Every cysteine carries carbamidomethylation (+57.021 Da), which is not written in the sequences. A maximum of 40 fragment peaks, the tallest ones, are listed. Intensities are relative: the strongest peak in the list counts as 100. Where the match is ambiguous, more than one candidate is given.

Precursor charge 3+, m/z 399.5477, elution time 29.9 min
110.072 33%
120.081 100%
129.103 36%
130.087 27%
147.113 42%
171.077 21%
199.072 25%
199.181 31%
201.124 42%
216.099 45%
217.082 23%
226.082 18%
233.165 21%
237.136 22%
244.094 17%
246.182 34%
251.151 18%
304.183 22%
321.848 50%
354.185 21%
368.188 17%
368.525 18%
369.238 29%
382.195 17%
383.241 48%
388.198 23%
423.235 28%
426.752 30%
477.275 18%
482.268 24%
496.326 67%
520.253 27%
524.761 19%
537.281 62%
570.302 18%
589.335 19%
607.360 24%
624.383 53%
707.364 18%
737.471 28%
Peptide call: NETDLQLHVK, very strong, 99%
Modified residues: none
Elemental formula: C51H85N15O18
Mass error: +1.3 ppm
Explained intensity: 53%
Source protein: Zinc finger protein 521 (ZNF521, Q96K83)
Protein positions: 763-772
Species: Homo sapiens
Measured neutral mass: 1195.621 Da
Residues whose order the peaks leave open: N1-E2
Explained peaks: 110.072 [imm. H], 129.103 [y1-H2O], 130.087 [y1-NH3], 147.113 [y1], 199.072 [internal-TD-H2O], 216.099 [a2], 217.082 [internal-TD], 226.082 [b2-H2O], 237.136 [internal-HV], 244.094 [b2], 246.182 [y2], 251.151 [internal-LH], 304.183 [y5-NH3++], 369.238 [y6++], 383.241 [y3], 426.752 [y7++], 477.275 [y8++], 496.326 [y4], 607.360 [y5-NH3], 624.383 [y5], 737.471 [y6]

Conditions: The biological source of the sample is Homo sapiens. Enzyme used for proteolysis: trypsin. Fragmented by HCD.